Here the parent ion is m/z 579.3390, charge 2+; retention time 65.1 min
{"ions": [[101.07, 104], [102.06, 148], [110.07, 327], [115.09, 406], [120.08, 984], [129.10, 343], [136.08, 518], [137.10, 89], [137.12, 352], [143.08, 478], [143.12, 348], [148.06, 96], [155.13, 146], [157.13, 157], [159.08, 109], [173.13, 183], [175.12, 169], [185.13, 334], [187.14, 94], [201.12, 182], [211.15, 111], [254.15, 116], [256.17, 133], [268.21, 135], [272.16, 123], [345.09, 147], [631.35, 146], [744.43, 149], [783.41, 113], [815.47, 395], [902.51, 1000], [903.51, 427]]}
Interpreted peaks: 155.13 y1, 268.21 y2, 631.35 y5, 744.43 y6, 815.47 y7, 902.51 y8, 143.08 b2, 256.17 b3, 137.12 y1-H2O, 115.09 a2, 157.13 internal AL-CO, 159.08 internal SA, 173.13 internal LS-CO, 185.13 internal AL, 201.12 internal LS, 254.15 internal ALS-H2O, 272.16 internal ALS, 102.06 Imm-E, 120.08 Imm-F
Candidate: AALSALESFLK(+8)
Match confidence: 99%
Also possible: nothing close
Formula: C47[13C]6H88N10[15N]2O16 | Calculated monoisotopic mass: 1156.6583 Da | Precursor error: +4.4 ppm | Share of listed intensity explained: 66%

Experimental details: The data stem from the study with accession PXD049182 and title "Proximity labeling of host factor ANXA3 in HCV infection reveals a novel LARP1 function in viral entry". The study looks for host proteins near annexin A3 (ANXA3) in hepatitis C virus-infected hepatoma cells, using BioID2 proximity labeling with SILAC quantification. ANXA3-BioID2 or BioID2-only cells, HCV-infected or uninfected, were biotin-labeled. Conditions of this sample: organism: Homo sapiens; hepatitis C virus; strain: Huh7.5; material: cell lysate streptavidin pull-down; extract: biotinylated proteins, streptavidin enrichment, in-gel trypsin digest. Peptides were generated by digestion with trypsin. Mass spectrometer: Q Exactive. Fragmentation method: HCD.